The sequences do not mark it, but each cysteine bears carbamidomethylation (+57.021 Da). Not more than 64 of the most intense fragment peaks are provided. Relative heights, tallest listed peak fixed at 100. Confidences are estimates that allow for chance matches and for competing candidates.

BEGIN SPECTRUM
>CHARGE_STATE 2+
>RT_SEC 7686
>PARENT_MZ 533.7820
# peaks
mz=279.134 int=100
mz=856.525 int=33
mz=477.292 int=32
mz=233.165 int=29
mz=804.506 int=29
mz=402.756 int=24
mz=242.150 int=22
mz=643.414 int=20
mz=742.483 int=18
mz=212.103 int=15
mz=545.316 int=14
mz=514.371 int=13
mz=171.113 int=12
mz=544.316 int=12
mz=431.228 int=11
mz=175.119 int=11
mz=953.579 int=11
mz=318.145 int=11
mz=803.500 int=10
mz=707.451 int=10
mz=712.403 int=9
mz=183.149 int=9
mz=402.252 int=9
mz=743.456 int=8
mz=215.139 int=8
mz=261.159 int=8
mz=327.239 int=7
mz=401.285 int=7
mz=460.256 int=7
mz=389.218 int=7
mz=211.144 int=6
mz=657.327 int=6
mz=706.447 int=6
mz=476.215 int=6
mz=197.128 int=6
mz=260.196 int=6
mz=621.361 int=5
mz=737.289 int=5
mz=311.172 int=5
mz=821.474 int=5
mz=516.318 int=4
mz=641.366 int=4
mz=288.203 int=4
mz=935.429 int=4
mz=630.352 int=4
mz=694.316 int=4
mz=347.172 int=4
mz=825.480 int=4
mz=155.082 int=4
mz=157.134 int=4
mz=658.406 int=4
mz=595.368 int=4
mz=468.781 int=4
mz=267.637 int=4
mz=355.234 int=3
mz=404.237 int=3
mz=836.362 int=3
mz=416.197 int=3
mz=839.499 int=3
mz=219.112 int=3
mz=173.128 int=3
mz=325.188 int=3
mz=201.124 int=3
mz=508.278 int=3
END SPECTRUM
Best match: IGAIFAGGTPY 0.99
Modified residues: none | Precursor error: -0.0 ppm | Share of listed intensity explained: 25% | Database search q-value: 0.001 | Source protein: LL-diaminopimelate aminotransferase (dapL, O66630) | Position in protein: 132-142 | Observed mass: 1065.549 Da | Termini: one end was not made by the enzyme | Residues the ladder does not order: I1-G2, F5-T9, P10-Y11
Peak labels: 171.113 -> b2; 242.150 -> b3; 279.134 -> y2; 327.239 -> a4; 355.234 -> b4; 389.218 -> internal GAIF; 476.215 -> y5-H2O; 694.316 -> y7-H2O

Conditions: Organism of origin: Aquifex aeolicus. Sample details: strain: VF5; material: cells; medium: SME mineral medium with thiosulfate under H2/CO2; time: late exponential phase; extract: total protein extract (5% SDS), S-Trap digestion. enzyme=trypsin. Instrument = Q Exactive; fragmentation = HCD.